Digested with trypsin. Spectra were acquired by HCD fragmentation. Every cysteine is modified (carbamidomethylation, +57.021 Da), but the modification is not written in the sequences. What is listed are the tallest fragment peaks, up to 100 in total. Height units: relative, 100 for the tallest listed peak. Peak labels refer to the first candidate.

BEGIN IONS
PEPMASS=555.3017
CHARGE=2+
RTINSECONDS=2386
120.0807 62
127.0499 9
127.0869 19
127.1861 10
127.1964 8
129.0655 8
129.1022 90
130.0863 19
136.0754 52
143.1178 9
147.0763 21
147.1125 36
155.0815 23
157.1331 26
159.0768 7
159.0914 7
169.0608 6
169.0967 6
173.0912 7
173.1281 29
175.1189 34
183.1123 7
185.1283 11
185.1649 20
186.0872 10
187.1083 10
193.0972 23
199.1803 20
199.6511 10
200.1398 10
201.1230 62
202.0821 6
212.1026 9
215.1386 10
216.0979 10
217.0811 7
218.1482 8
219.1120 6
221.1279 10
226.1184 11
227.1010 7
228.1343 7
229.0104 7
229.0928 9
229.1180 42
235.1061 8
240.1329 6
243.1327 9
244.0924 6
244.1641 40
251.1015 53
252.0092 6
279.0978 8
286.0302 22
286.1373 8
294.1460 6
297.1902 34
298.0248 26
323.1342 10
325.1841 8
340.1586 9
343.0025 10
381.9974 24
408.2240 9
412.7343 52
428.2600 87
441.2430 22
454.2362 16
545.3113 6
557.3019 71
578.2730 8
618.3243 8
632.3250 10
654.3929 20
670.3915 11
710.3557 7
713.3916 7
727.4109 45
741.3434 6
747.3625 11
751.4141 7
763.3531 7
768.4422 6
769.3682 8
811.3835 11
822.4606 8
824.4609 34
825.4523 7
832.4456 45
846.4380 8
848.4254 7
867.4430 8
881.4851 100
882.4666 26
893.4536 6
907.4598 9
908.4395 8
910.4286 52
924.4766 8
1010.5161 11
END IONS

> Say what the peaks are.
175.1189 = y_1, 201.1230 = a_2, 212.1026 = int GPG, 229.1180 = b_2, 286.1373 = b_3, 325.1841 = int GPGI, 412.7343 = y_8++, 428.2600 = y_4, 441.2430 = y_9++, 557.3019 = y_5, 670.3915 = y_6, 727.4109 = y_7, 824.4609 = y_8, 881.4851 = y_9, 1010.5161 = y_10

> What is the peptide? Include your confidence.
VEGPGIEPGVR - near certain, 99%

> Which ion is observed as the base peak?
The ion observed at m/z 881.4851 is y_9. It represents the last 9 residues (GPGIEPGVR), charge 1+.